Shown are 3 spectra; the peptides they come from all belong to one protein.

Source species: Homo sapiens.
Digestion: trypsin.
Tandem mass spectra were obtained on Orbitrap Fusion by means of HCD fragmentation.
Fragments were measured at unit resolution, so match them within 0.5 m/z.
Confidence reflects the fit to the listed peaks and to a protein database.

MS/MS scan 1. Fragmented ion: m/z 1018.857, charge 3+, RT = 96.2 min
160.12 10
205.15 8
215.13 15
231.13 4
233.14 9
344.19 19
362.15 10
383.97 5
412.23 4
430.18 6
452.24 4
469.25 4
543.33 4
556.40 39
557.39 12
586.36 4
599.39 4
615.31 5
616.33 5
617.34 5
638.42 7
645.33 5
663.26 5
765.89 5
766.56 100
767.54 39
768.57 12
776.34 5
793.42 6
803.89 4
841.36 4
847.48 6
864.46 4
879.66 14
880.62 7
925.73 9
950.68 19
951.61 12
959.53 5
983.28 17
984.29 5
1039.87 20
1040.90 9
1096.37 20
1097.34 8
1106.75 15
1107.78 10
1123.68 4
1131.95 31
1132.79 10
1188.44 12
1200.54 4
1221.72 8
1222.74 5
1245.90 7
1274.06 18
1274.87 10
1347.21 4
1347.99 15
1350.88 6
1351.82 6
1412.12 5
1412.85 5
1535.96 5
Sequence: MTEFGNLALIDQDAGQEDGVAIPLPGVRK [99%]
Fragment annotation:
160.12 10 ?
205.15 8 a2
215.13 15 b2-H2O
231.13 4 ?
233.14 9 b2
344.19 19 b3-H2O
362.15 10 b3
383.97 5 y7++
412.23 4 ?
430.18 6 ?
452.24 4 ?
469.25 4 ?
543.33 4 ?
556.40 39 y5
557.39 12 y5 13C
586.36 4 ?
599.39 4 ?
615.31 5 ?
616.33 5 ?
617.34 5 ?
638.42 7 ?
645.33 5 ?
663.26 5 b6-NH3
765.89 5 ?
766.56 100 y7
767.54 39 y7 13C
768.57 12 ?
776.34 5 b7-NH3
793.42 6 b7
803.89 4 y16++
841.36 4 ?
847.48 6 b8-NH3
864.46 4 b8
879.66 14 y8
880.62 7 y8 13C
925.73 9 y18++
950.68 19 y9
951.61 12 y9 13C
959.53 5 b9-H2O
983.28 17 y19++
984.29 5 ?
1039.87 20 y20++
1040.90 9 ?
1096.37 20 y21++
1097.34 8 ?
1106.75 15 y11
1107.78 10 y11 13C
1123.68 4 ?
1131.95 31 y22++
1132.79 10 ?
1188.44 12 y23++
1200.54 4 ?
1221.72 8 y12
1222.74 5 y12 13C
1245.90 7 ?
1274.06 18 y25++
1274.87 10 ?
1347.21 4 y26++
1347.99 15 ?
1350.88 6 y13
1351.82 6 ?
1412.12 5 ?
1412.85 5 ?
1535.96 5 y15

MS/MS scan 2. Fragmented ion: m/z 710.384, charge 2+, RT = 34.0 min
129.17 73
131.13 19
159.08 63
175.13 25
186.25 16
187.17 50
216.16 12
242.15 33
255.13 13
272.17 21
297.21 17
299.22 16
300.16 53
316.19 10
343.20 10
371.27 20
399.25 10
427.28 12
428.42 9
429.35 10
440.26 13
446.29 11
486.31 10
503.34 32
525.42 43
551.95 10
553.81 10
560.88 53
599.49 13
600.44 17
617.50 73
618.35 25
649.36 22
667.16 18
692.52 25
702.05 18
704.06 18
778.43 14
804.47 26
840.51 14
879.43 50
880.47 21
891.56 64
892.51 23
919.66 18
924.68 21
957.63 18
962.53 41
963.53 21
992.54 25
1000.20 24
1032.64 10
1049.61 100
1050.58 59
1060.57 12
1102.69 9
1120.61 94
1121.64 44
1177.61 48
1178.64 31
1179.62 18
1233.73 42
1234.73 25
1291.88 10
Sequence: SVLASASWDKTVR [99%]
Fragment annotation:
129.17 73 ?
131.13 19 ?
159.08 63 W immonium
175.13 25 y1
186.25 16 ?
187.17 50 b2
216.16 12 ?
242.15 33 ?
255.13 13 ?
272.17 21 a3
297.21 17 ?
299.22 16 ?
300.16 53 b3
316.19 10 ?
343.20 10 a4
371.27 20 b4
399.25 10 ?
427.28 12 ?
428.42 9 ?
429.35 10 ?
440.26 13 b5-H2O
446.29 11 y7++
486.31 10 y4-NH3
503.34 32 y4
525.42 43 y9++
551.95 10 ?
553.81 10 ?
560.88 53 y10++
599.49 13 ?
600.44 17 y5-H2O
617.50 73 y11++
618.35 25 y5
649.36 22 ?
667.16 18 y12++
692.52 25 ?
702.05 18 ?
704.06 18 ?
778.43 14 ?
804.47 26 y6
840.51 14 ?
879.43 50 ?
880.47 21 ?
891.56 64 y7
892.51 23 y7 13C
919.66 18 ?
924.68 21 ?
957.63 18 ?
962.53 41 y8
963.53 21 y8 13C
992.54 25 ?
1000.20 24 ?
1032.64 10 ?
1049.61 100 y9
1050.58 59 y9 13C
1060.57 12 ?
1102.69 9 ?
1120.61 94 y10
1121.64 44 y10 13C
1177.61 48 ?
1178.64 31 ?
1179.62 18 ?
1233.73 42 y11
1234.73 25 y11 13C
1291.88 10 ?

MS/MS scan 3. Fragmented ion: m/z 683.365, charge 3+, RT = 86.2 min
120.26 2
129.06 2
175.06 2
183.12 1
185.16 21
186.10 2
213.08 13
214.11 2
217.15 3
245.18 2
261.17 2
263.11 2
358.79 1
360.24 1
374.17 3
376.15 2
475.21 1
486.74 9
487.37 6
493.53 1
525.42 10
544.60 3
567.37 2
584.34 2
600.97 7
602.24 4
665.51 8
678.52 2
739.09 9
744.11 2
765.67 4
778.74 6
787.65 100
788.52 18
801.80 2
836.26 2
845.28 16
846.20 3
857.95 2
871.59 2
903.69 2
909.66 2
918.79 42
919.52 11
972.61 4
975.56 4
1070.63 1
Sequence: VLFDPFELDTSVTPGRVR [99%]
Fragment annotation:
120.26 2 ?
129.06 2 ?
175.06 2 y1
183.12 1 ?
185.16 21 a2
186.10 2 ?
213.08 13 b2
214.11 2 ?
217.15 3 ?
245.18 2 ?
261.17 2 ?
263.11 2 ?
358.79 1 ?
360.24 1 ?
374.17 3 ?
376.15 2 ?
475.21 1 ?
486.74 9 y9++
487.37 6 y4
493.53 1 ?
525.42 10 y14+++
544.60 3 y10++
567.37 2 ?
584.34 2 ?
600.97 7 y11++
602.24 4 ?
665.51 8 y12++
678.52 2 ?
739.09 9 y13++
744.11 2 ?
765.67 4 ?
778.74 6 ?
787.65 100 y14++
788.52 18 ?
801.80 2 ?
836.26 2 ?
845.28 16 y15++
846.20 3 ?
857.95 2 ?
871.59 2 ?
903.69 2 ?
909.66 2 y16-H2O++
918.79 42 y16++
919.52 11 ?
972.61 4 y9
975.56 4 ?
1070.63 1 ?

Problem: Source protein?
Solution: Periodic tryptophan protein 2 homolog (PWP2, Q15269).

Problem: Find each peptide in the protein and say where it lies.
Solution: SVLASASWDKTVR (514-526), MTEFGNLALIDQDAGQEDGVAIPLPGVRK (663-691), VLFDPFELDTSVTPGRVR (734-751).

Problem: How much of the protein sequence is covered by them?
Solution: That is 60 of 919 residues, so 7%.